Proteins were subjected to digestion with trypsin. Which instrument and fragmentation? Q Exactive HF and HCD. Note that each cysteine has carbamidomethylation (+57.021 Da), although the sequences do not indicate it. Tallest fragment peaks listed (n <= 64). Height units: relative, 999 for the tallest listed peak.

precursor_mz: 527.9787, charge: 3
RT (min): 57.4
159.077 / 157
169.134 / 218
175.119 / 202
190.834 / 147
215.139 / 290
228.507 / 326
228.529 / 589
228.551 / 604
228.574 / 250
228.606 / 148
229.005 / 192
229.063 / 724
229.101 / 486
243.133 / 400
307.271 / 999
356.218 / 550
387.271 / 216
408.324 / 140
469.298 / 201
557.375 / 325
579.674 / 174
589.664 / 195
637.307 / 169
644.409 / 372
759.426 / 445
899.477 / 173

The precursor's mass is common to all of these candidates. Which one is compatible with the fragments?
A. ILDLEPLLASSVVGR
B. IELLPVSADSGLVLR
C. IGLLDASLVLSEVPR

The answer is IELLPVSADSGLVLR, option B.

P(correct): 0.99
Peak annotations: 356.218: b3; 759.426: y7; 243.133: b2; 644.409: y6; 557.375: y5; 215.139: a2; 387.271: y3; 175.119: y1; 469.298: b4